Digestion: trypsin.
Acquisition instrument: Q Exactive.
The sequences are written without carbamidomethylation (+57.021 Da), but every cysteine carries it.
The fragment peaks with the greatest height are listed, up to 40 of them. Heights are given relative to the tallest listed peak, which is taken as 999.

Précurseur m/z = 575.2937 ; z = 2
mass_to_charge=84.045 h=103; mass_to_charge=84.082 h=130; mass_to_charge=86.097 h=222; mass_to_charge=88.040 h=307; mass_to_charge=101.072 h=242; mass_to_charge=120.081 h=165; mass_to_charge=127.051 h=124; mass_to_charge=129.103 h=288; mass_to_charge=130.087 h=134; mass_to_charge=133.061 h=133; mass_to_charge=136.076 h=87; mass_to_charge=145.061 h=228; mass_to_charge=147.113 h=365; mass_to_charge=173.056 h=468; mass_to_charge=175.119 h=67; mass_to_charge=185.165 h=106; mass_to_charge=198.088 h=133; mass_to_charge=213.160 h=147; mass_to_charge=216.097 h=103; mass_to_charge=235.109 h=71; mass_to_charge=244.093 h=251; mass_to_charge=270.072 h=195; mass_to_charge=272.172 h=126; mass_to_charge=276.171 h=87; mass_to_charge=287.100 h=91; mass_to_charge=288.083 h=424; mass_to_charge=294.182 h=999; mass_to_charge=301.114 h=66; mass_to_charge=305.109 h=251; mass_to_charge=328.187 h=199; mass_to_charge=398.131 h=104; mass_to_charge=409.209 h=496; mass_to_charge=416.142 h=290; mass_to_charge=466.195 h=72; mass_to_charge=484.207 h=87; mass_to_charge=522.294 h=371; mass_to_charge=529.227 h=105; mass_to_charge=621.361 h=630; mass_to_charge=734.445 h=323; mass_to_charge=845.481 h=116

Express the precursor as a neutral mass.
From (m/z − 1.00728) × 2 we get 1148.573 Da.

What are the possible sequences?
DGDQIVIDFK
Reliability: 99%
Alternatives: -

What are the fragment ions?
mz,ion
147.113,y1
294.182,y2
409.209,y3
522.294,y4
621.361,y5
734.445,y6
173.056,b2
288.083,b3
416.142,b4
529.227,b5
129.103,y1-H2O
130.087,y1-NH3
276.171,y2-H2O
845.481,y7-NH3
270.072,b3-H2O
398.131,b4-H2O
88.040,a1
145.061,a2
185.165,internal IV-CO
213.160,internal IV
216.097,internal DQ-CO
244.093,internal DQ
301.114,internal GDQ
328.187,internal VID
84.045,Q-NH3 immonium
84.082,K-NH3 immonium
86.097,L/I immonium
101.072,Q immonium
120.081,F immonium